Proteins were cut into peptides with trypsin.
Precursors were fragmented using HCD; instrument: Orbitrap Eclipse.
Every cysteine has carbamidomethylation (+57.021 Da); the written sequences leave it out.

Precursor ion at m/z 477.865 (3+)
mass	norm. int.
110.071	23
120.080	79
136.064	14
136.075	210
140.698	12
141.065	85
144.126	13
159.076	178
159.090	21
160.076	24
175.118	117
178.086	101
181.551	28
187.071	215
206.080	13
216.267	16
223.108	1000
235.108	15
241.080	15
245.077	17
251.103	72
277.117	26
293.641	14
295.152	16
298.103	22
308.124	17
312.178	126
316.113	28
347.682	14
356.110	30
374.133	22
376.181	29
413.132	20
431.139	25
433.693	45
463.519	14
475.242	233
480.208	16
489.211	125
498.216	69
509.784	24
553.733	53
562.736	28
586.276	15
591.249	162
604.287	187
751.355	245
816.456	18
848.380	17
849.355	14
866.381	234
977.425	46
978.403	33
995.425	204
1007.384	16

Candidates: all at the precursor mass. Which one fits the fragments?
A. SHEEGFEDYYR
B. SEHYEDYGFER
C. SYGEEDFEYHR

Choose C, SYGEEDFEYHR.

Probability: 99%
Peak assignments: 110.071 [imm(H)]; 120.080 [imm(F)]; 136.075 [imm(Y)]; 159.076 [internal GE-CO]; 175.118 [y1]; 187.071 [internal GE]; 223.108 [a2]; 245.077 [internal ED]; 251.103 [b2]; 277.117 [internal FE]; 293.641 [y4-H2O^2]; 295.152 [y2-NH3]; 298.103 [internal GEE-H2O]; 308.124 [b3]; 312.178 [y2]; 316.113 [internal GEE]; 376.181 [y5^2]; 431.139 [internal GEED]; 433.693 [y6^2]; 475.242 [y3]; 489.211 [y7-H2O^2]; 498.216 [y7^2]; 553.733 [y8-H2O^2]; 562.736 [y8^2]; 586.276 [y4-H2O]; 591.249 [y9^2]; 604.287 [y4]; 751.355 [y5]; 849.355 [y6-NH3]; 866.381 [y6]; 978.403 [y7-NH3]; 995.425 [y7]